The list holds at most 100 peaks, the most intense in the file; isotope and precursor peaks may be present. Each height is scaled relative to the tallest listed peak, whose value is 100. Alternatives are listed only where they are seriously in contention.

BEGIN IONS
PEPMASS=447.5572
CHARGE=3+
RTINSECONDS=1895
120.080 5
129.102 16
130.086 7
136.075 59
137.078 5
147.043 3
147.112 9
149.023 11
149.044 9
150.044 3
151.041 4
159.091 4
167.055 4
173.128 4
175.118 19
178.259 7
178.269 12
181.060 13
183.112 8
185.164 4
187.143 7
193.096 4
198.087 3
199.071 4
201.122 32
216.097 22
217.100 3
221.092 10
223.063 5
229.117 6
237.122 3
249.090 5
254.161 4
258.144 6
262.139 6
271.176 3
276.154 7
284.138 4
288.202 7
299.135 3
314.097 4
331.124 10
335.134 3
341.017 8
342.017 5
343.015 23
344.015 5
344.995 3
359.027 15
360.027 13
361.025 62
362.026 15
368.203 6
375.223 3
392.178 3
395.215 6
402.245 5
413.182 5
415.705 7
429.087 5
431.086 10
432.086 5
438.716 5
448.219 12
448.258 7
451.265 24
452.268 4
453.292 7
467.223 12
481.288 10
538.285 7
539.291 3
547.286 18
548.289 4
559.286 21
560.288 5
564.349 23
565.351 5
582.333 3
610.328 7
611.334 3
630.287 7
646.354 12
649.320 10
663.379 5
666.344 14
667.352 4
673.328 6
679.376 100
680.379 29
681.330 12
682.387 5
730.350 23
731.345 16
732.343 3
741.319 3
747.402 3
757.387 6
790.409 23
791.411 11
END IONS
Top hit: RPNLETYYER (probable)
Calculated mass: 1339.6521 Da | Precursor error: -1.7 ppm | Matched intensity: 14% | Protein match: Ganglioside-induced differentiation-associated protein 1 (GDAP1, A0A096NRK0)
Assigned peaks: imm(Y) at 136.075, imm(Y) isotope at 137.078, y1 at 175.118, b2 at 254.161, b3 at 368.203, a4 at 453.292, y3 at 467.223, b4 at 481.288, a5 at 582.333, b5 at 610.328, b5 isotope at 611.334, y4 at 630.287
Probably mixed in: YGNPWEK/2 at m/z 447.21, with y1 at 147.112, b2 at 221.092, y2 at 276.154, b3 at 335.134, y4 at 559.286, y5 at 673.328, y6 at 730.350

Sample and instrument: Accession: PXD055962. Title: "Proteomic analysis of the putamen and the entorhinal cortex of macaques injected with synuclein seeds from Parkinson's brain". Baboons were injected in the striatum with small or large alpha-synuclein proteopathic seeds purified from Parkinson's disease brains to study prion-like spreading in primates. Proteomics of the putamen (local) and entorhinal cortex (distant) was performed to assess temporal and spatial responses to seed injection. Recorded for this sample: organism: Papio (baboon). Cleavage enzyme: trypsin. Instrument: Orbitrap Fusion Lumos (fragmentation by HCD).